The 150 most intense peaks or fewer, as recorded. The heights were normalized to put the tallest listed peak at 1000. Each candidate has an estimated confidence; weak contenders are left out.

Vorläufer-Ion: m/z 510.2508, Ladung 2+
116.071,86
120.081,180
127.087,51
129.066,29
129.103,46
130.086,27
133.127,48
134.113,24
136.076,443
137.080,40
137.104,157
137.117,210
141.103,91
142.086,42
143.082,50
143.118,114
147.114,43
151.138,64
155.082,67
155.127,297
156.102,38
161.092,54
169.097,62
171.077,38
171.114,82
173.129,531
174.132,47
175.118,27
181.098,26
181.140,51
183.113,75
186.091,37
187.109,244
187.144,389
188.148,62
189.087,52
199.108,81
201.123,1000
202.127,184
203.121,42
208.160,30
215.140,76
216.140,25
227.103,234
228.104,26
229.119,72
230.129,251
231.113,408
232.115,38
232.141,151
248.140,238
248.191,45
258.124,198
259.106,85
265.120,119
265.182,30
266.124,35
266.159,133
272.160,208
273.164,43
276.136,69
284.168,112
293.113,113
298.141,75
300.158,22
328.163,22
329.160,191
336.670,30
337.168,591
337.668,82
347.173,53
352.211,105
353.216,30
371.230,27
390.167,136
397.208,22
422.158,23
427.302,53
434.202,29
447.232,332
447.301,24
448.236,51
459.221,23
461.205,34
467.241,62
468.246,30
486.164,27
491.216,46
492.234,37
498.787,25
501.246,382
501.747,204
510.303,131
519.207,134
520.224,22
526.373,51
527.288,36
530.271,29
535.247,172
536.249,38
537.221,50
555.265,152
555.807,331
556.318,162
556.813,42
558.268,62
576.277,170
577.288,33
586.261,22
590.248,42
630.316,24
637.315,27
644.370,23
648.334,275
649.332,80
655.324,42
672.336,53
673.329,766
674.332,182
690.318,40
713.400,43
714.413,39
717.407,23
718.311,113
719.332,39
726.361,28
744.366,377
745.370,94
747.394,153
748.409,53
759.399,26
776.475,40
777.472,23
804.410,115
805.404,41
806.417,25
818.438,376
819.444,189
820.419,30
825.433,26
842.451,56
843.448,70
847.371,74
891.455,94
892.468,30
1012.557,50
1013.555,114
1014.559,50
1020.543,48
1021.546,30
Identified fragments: 120.081 is immonium F; 136.076 is immonium Y; 137.080 is immonium Y isotope; 137.117 is y1-H2O; 155.127 is y1; 248.140 is a2; 258.124 is b2-H2O; 259.106 is b2-NH3; 266.159 is y2-H2O; 276.136 is b2; 284.168 is y2; 298.141 is int. APE; 328.163 is y5-H2O 2+; 329.160 is b3-H2O; 337.168 is y5 2+; 337.668 is y5 2+ isotope; 347.173 is b3; 390.167 is int. PEY; 422.158 is int. EYE; 447.232 is y3; 448.236 is y3 isotope; 461.205 is int. APEY; 501.246 is p-H2O 2+; 501.747 is p-H2O 2+ isotope; 519.207 is int. PEYE; 558.268 is y4-H2O; 576.277 is y4; 655.324 is y5-H2O; 673.329 is y5; 674.332 is y5 isotope; 726.361 is y6-H2O; 744.366 is y6; 745.370 is y6 isotope; 847.371 is b7-H2O
Proposed sequence: QFAPEYEK[+8.0142] - 99%
Intensity explained: 37% | Backbone bonds with an ion: 6 of 7 | Source protein: Protein disulfide-isomerase A4 (PDIA4, P13667) | Position in protein: 96-103 | Species: Homo sapiens | Precursor neutral mass: 1018.487 Da | Stretches of unproven order: Q1-F2

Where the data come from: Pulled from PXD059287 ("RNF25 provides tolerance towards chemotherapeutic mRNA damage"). Source organism: Homo sapiens. The sample: strain: HAP1; material: cells; dose: 5 µM; time: 4 hours; extract: diGly (ubiquitin remnant) peptide enrichment. Digestion enzyme: trypsin. Spectra were acquired by HCD fragmentation; the instrument was Q Exactive Plus.